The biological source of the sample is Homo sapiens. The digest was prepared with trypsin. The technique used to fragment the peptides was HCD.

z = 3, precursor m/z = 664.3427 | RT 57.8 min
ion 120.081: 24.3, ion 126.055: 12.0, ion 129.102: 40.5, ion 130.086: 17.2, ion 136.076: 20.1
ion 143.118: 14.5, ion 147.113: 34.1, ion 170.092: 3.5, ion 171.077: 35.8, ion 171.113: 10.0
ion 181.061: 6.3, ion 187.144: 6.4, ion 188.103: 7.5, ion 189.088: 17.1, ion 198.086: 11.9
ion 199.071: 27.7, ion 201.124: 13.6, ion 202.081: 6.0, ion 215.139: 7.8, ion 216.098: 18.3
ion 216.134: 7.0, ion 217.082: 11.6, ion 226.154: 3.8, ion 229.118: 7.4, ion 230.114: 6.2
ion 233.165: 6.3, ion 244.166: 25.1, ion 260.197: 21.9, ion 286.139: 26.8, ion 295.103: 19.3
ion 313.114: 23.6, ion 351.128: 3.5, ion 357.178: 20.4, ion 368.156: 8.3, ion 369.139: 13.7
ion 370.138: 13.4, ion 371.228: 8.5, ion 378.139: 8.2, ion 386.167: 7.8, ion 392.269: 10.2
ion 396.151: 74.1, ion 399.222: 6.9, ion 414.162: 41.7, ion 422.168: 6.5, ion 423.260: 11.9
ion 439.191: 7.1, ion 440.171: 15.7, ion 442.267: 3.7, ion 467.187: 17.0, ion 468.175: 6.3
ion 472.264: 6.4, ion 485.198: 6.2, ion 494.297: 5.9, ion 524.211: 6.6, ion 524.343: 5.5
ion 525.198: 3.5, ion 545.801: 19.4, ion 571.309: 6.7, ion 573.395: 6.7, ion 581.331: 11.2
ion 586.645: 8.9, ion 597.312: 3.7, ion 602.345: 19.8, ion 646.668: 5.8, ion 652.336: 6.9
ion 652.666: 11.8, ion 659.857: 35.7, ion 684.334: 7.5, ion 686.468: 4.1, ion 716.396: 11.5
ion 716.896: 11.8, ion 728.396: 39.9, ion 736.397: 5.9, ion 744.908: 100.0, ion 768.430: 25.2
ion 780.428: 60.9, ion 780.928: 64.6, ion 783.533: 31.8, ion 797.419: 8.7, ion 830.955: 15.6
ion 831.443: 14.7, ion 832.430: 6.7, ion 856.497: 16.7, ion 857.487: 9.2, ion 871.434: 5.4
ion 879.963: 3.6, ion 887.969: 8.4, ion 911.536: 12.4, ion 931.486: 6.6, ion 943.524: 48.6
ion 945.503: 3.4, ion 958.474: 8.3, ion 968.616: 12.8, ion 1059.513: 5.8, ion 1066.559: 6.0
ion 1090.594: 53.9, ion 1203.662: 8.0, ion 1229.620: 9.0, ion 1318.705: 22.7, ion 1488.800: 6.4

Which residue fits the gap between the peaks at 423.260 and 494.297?
The spacing of 71.037 matches alanine (A), whose residue mass is 71.037.

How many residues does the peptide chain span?
Number of residues: 18.

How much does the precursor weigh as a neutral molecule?
Computed: 1990.006 Da. Method: (m/z − 1.00728) × 3.

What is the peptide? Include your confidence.
ESNTAGIDIFSKFSAYIK
Confidence in the match: firm, 99%

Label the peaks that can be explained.
y1 +K 147.113 | y2 +I 260.197 | y3 +Y 423.260 | y4 +A 494.297 | y5 +S 581.331 | y6 +F 728.396 | y7 +K 856.497 | y8 +S 943.524 | y8^2 472.264 | y9 +F 1090.594 | y9^2 545.801 | y10^2 +I 602.345 | y11 +D 1318.705 | y11^2 659.857 | y12^2 +I 716.396 | y13 +G 1488.800 | y13^2 744.908 | y14^2 +A 780.428 | y15^2 +T 830.955 | y16^2 +N 887.969 | y17^2 +S 931.486 | b2 +ES 217.082 | y1-H2O 129.102 | y1-NH3 130.086 | y13-NH3^2 736.397 | b2-H2O 199.071 | b3-H2O 313.114 | b4-H2O 414.162 | b5-H2O 485.198 | a2 189.088 | int GI-CO 143.118 | int GI 171.113 | int NT-CO 188.103 | int NT-H2O 198.086 | int ID-CO 201.124 | int SN 202.081 | int NT 216.098 | int SK 216.134 | int ID 229.118 | int TAG 230.114 | int GID 286.139 | int AGID 357.178 | int GIDI 399.222 | imm. F 120.081 | imm. Y 136.076 | y12^2 iso1 716.896 | y14^2 iso1 780.928

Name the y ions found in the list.
y1, y2, y3, y4, y5, y6, y7, y8, y9, y10, y11, y12, y13, y14, y15, y16 and y17.

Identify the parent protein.
Chloride intracellular channel protein 5 (CLIC5, Q9NZA1), residues 269 to 286.

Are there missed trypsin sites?
Yes; the enzyme missed 1, after K12.